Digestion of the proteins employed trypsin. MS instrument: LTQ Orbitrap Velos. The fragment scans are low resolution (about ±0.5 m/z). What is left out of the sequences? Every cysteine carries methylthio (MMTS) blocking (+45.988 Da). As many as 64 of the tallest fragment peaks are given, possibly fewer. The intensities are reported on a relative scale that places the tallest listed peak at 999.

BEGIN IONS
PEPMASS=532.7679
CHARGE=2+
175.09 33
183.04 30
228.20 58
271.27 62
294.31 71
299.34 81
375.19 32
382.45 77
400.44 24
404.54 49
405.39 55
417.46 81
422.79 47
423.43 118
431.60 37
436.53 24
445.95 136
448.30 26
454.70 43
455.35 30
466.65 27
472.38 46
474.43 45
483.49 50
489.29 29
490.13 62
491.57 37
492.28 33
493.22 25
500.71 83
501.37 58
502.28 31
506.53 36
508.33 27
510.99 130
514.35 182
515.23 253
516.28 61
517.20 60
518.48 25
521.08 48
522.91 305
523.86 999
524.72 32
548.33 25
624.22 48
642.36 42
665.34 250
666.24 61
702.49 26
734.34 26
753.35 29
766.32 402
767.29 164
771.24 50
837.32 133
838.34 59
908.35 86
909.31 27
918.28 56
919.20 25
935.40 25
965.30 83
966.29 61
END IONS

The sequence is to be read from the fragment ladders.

Precursor: m/z 532.7679; charge: 2+; neutral mass: 1063.521 Da.

Stepping through the y ions from the C-terminus, beginning from water plus a proton (19.018):
y2 294.31: +275.29 = possibly F + K/Q, or K/Q + M(+15.99) (order not shown)
y3 423.43: +129.12 = E
y5 665.34: +241.91 = possibly E + L/I, or K/Q + N (order not shown)
y6 766.32: +100.98 = T
y7 837.32: +71.00 = A
y8 908.35: +71.03 = A
y9 965.30: +56.95 = G
MH+ exceeds the last y ion by 99.23, corresponding to V

b ladder from the N-terminus, baseline proton = 1.007:
b? 228.20: +227.19 = possibly A + R, or K/Q + V, or L/I + N (order not shown)
b? 299.34: +71.14 = A
b? 642.36: +343.02 = residues left unassigned
b? 771.24: +128.88 = E
b? 918.28: +147.04 = perhaps F, or M(+15.99)
Last b ion to MH+ minus water: 128.24 = K/Q

The steps fix VGAAT[gap 241.91]E[gap 147.04](K/Q), where a mass stands for residues that they leave open.

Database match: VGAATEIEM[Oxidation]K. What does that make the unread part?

241.91 Da is EI, whose residues add up to 242.127.
147.04 Da is M[Oxidation], whose residues add up to 147.035.
Calculated mass 1063.522 Da; observed 1063.521 Da.

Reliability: 0.99
Peak labels: precursor-H2O++ (523.86), y6 (766.32), y5 (665.34), y6 13C (767.29), y8-H2O++ (445.95), y7 (837.32), y3 (423.43), y8 (908.35), y9 (965.30), b4 (299.34), y2 (294.31), a4 (271.27), y9 13C (966.29), y5 13C (666.24), y7 13C (838.34), b3 (228.20), b9 (918.28), b8 (771.24), b7 (642.36), b8-H2O (753.35), y8 13C (909.31), b9 13C (919.20)